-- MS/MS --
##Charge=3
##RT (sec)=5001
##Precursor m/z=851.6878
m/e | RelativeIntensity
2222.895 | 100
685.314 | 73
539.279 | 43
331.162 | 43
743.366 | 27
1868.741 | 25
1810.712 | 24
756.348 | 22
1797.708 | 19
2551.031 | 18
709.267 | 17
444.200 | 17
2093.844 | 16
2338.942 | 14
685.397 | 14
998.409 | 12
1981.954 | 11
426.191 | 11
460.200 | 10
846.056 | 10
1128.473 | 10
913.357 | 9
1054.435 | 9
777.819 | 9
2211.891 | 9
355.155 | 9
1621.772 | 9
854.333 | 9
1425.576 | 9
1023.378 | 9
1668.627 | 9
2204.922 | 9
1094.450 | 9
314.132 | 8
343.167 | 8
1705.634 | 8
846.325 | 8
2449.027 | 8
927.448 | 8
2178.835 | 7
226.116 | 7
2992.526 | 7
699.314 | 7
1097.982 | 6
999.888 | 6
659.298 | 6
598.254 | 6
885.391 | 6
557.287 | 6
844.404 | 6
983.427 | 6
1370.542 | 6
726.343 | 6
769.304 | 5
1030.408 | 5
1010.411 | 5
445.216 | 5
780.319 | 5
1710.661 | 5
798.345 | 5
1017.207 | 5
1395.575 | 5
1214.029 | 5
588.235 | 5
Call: DNLTLWTADNAGEEGGEAPQEPQS plus an aluminium ion in place of three protons (+23.958 Da), site not determined
ID confidence: 0.40
Also possible: anything else, 0.60
Labelled peaks: {"internal PQ": 226.116, "y3-NH3": 314.132, "y3": 331.162, "b4-H2O": 426.191, "b4": 444.200, "y4": 460.200, "b5-H2O": 539.279, "b5": 557.287, "y6": 685.314, "b6-NH3": 726.343, "b6": 743.366, "y7": 756.348, "b7": 844.404, "y8": 885.391, "y11": 1128.473, "b13": 1425.576, "b17": 1797.708, "y18": 1810.712, "b18": 1868.741, "b20": 2093.844, "b21": 2222.895}

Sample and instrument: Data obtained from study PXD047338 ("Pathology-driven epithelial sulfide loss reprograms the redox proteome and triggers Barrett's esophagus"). The specimen is from Homo sapiens. Conditions of this sample: material: esophageal biopsy. enzyme=trypsin. Data acquired on timsTOF Pro 2.